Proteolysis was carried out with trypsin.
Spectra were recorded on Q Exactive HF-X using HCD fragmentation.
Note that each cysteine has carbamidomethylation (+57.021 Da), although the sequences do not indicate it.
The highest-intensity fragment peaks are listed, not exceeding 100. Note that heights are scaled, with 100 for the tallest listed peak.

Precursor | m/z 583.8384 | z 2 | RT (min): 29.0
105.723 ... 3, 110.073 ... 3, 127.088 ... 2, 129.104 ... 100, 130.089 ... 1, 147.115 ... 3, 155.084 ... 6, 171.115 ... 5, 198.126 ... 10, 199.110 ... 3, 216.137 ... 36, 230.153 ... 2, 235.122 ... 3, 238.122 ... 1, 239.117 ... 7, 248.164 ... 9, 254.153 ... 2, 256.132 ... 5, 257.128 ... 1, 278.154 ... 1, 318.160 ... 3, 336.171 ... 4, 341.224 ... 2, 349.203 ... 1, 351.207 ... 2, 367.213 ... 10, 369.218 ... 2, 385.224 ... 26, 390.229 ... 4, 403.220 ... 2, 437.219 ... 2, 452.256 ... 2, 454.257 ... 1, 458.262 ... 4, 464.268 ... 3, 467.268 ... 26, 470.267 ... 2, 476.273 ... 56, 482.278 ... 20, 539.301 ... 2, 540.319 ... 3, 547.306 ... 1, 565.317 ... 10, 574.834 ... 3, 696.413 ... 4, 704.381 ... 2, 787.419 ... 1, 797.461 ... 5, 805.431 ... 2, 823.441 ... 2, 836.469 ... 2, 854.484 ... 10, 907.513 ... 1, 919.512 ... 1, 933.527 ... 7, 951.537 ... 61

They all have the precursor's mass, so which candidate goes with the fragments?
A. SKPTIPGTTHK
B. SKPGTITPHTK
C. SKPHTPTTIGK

B; SKPGTITPHTK. Matched ions (b and y): 7 for A, 12 for B and 6 for C.

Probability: 0.99
Fragment annotation: 147.115 y1 | 248.164 y2 | 385.224 y3 | 482.278 y4 | 696.413 y6 | 797.461 y7 | 854.484 y8 | 951.537 y9 | 476.273 y9(2+) | 540.319 y10(2+) | 216.137 b2 | 919.512 b9 | 129.104 y1-18 | 130.089 y1-17 | 230.153 y2-18 | 367.213 y3-18 | 464.268 y4-18 | 565.317 y5-18 | 390.229 y7-18(2+) | 836.469 y8-18 | 933.527 y9-18 | 467.268 y9-18(2+) | 198.126 b2-18 | 199.110 b2-17 | 574.834 parent-18(2+) | 127.088 internal-PG-28 | 155.084 internal-PG | 235.122 internal-PH | 238.122 internal-PGT-18 | 239.117 internal-HT | 256.132 internal-PGT | 318.160 internal-TPH-18 | 336.171 internal-TPH | 369.218 internal-PGTI | 437.219 internal-TPHT | 470.267 internal-PGTIT | 110.073 Imm-H